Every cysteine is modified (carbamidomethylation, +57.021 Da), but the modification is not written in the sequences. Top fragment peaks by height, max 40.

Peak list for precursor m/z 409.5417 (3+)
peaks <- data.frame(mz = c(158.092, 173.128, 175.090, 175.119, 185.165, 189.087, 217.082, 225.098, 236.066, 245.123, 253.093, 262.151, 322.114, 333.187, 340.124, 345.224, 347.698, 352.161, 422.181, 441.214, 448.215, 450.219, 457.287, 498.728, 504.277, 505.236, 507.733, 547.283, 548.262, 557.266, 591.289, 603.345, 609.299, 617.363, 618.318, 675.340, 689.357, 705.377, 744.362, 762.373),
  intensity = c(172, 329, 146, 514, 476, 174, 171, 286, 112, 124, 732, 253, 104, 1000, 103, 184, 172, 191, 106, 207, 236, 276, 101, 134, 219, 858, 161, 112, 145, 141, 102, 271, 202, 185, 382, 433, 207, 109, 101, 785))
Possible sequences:
1. LVDHSGLGDASR: 99%
Modified residues: none | Elemental formula: C50H83N17O19 | Monoisotopic mass: 1225.6051 Da | Mass error: -1.5 ppm | Intensity explained: 76% | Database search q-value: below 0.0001 | Protein match: D-alanyl-D-alanine carboxypeptidase/D-alanyl-D-alanine-endopeptidase (dacB, Q5LW91) | Residues: 367-378 | Taxon: Ruegeria pomeroyi | Neutral mass: 1225.603 Da | Residues the ladder does not order: none
Identified fragments: 333.19 y3; 505.24 y5; 762.37 y8; 253.09 internal DH; 175.12 y1; 185.17 a2; 675.34 y7; 618.32 y6; 225.10 internal HS; 450.22 y9 2+; 262.15 y2; 448.22 y4; 441.21 y9-H2O 2+; 609.30 b6; 352.16 internal VDH; 158.09 y1-NH3; 507.73 y10 2+; 548.26 y11-H2O 2+; 557.27 y11 2+; 498.73 y10-H2O 2+; 245.12 y2-NH3; 322.11 internal DHS-H2O; 340.12 internal DHS; 591.29 b6-H2O; 744.36 y8-H2O

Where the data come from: Species in the dataset: Alteromonas macleodii and Ruegeria pomeroyi DSS-3. Conditions of this sample: strain: DSS-3; material: cells; medium: acetate. Protease: trypsin. For these measurements the instrument was Orbitrap Fusion.